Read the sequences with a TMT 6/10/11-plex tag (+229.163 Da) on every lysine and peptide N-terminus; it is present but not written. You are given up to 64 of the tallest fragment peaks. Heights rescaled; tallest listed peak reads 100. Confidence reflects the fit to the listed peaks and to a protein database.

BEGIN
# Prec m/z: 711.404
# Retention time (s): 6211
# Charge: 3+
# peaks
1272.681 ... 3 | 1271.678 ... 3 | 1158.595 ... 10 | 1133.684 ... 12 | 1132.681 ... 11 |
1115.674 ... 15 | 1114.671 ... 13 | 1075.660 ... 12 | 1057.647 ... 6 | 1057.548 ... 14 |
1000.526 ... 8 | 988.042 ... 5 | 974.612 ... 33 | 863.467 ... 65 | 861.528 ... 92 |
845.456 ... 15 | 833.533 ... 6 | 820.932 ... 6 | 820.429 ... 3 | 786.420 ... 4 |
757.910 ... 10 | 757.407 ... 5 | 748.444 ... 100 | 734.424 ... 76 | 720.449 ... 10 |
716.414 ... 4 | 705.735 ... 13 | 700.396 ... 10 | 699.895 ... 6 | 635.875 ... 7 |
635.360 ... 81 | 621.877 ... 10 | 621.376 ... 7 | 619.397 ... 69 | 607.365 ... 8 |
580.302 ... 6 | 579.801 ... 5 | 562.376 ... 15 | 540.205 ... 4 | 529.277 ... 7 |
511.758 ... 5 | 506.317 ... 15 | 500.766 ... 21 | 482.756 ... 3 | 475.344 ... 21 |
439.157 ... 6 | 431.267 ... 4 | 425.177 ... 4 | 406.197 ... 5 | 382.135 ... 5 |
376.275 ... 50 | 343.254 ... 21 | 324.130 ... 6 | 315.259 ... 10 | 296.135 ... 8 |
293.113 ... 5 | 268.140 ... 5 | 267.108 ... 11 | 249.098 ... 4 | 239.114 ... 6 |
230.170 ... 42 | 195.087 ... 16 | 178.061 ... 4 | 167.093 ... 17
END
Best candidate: LYEILLTGHEDGSVK (confidence 99%)
Modified residues: only the fixed ones
Chemical formula: C91[13C]8H160N20[15N]2O29
Theoretical neutral mass: 2131.1931 Da
Share of listed intensity explained: 93%
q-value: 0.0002
Protein match: Lethal(2) giant larvae protein (l(2)gl, P08111)
Precursor neutral mass: 2131.190 Da
Order not shown by the fragments: none
Annotation:
  376.275 y1
  475.344 y2
  562.376 y3
  619.397 y4
  734.424 y5
  863.467 y6
  1000.526 y7
  500.766 y7²⁺
  1057.548 y8
  529.277 y8²⁺
  1158.595 y9
  579.801 y9²⁺
  1271.678 y10
  343.254 b1
  506.317 b2
  635.360 b3
  748.444 b4
  861.528 b5
  974.612 b6
  1075.660 b7
  1132.681 b8
  699.895 b10²⁺
  757.407 b11²⁺
  716.414 y5-H2O
  845.456 y6-H2O
  1057.647 b7-H2O
  1114.671 b8-H2O
  820.429 b13-H2O²⁺
  315.259 a1
  607.365 a3
  720.449 a4
  833.533 a5
  705.735 parent-NH3³⁺
  167.093 int. GH-CO
  195.087 int. GH
  239.114 int. HE-CO
  249.098 int. HE-H2O
  267.108 int. HE
  293.113 int. YE
  296.135 int. TGH
  324.130 int. GHE
  382.135 int. HED
  406.197 int. YEI
  425.177 int. TGHE
  439.157 int. GHED
  230.170 whole tag
  580.302 y9²⁺ 13C
  700.396 b10²⁺ 13C
  1115.674 b8-H2O 13C
  1133.684 b8 13C
  1272.681 y10 13C

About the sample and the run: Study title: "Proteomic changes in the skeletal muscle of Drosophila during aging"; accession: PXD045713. Organism(s): Drosophila melanogaster. The sample: run type: fraction series; strain: w1118; material: thorax (skeletal muscle), male; mixed conditions: age 1 week and 8 weeks; fraction: 1. enzyme=trypsin. Instrument: Orbitrap Fusion (fragmentation by HCD).